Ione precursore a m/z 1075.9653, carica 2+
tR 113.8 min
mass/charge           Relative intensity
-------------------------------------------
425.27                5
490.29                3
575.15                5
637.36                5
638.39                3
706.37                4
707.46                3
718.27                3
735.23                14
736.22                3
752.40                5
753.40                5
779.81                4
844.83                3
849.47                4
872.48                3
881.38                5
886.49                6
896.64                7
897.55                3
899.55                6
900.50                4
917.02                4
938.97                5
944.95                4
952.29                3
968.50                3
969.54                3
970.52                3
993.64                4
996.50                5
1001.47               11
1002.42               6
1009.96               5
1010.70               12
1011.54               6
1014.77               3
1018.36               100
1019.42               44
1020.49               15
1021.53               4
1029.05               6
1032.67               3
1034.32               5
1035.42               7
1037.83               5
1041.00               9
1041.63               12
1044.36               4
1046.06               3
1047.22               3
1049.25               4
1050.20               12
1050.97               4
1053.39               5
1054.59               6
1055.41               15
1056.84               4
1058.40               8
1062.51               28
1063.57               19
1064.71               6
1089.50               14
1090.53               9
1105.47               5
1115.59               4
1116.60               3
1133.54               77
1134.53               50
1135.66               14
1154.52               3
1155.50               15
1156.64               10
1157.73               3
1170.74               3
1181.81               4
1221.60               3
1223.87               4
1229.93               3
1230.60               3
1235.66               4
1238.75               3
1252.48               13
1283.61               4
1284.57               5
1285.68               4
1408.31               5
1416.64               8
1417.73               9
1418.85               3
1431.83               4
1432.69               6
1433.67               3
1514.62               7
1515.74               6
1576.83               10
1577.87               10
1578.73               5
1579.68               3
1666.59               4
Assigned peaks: 575.15 y5 | 735.23 y6 +C(cam) | 1018.36 y8 +PW | 1089.50 y9 +A | 1252.48 y10 +Y | 1514.62 y12 +DF | 425.27 b3 +THW | 637.36 b5 +VI | 752.40 b6 +D | 899.55 b7 +F | 1062.51 b8 +Y | 1133.54 b9 +A | 1230.60 b10 +P | 1416.64 b11 +W | 1576.83 b12 +C(cam) | 718.27 y6-NH3 | 881.38 b7-H2O | 1115.59 b9-H2O | 736.22 y6 iso1 | 900.50 b7 iso1 | 1019.42 y8 iso1 | 1063.57 b8 iso1 | 1090.53 y9 iso1 | 1116.60 b9-H2O iso1 | 1134.53 b9 iso1 | 1515.74 y12 iso1 | 1577.87 b12 iso1
Ranked matches:
  THWVIDFYAPWC(cam)GPC(cam)QN, confident, 99%
PTMs: carbamidomethylation on C12 and carbamidomethylation on C15 | Molecular formula: C99H131N25O26S2 | Mass error: +1.0 ppm | Backbone bonds with an ion: 9 of 16 | Protein match: DnaJ homolog subfamily C member 10 (Dnajc10, Q498R3) | Cleavage: one end was not made by the enzyme | Residues whose order the peaks leave open: T1-W3, V4-I5, G13-N17

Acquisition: The sample was obtained from Rattus norvegicus. Experimental condition: strain: A10 (ATCC CRL-1476); material: aortic vascular smooth muscle cells; medium: high glucose DMEM with 10% fetal bovine serum; treatment: rabbit serum control pull-down; extract: immunoprecipitate eluate. Digestion was done with trypsin. The mass spectrometer used was LTQ Orbitrap Elite, with CID as the fragmentation method. Fragment masses are of low resolution, good to about 0.5 m/z.